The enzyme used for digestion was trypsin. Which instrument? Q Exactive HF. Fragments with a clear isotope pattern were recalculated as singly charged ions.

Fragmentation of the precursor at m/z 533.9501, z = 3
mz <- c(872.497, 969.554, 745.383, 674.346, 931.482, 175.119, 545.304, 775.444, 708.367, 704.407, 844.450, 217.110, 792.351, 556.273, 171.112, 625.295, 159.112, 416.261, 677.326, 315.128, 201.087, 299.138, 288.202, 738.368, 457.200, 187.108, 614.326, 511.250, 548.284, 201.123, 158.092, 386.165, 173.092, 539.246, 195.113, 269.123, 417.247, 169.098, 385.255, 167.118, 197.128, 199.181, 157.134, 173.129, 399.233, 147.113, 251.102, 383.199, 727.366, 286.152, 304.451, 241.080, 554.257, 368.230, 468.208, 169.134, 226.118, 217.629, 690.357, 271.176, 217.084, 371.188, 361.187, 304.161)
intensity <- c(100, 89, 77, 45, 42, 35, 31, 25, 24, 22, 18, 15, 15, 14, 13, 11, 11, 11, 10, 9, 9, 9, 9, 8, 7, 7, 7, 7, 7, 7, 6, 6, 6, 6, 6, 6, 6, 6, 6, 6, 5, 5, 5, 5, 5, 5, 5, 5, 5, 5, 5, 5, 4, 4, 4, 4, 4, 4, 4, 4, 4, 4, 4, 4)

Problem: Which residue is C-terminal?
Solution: R = arginine.

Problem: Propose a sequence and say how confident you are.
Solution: VAAENALSVAEEQIR (prob. 99%)

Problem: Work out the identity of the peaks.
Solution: 175.119 is y1 | 288.202 is y2 | 416.261 is y3 | 545.304 is y4 | 674.346 is y5 | 745.383 is y6 | 844.450 is y7 | 931.482 is y8 | 171.112 is b2 | 371.188 is b4 | 556.273 is b6 | 158.092 is y1-NH3 | 271.176 is y2-NH3 | 399.233 is y3-NH3 | 727.366 is y6-H2O | 468.208 is b5-NH3 | 539.246 is b6-NH3 | 315.128 is AEN internal | 386.165 is AAEN internal

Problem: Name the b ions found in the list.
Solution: b2, b4 and b6.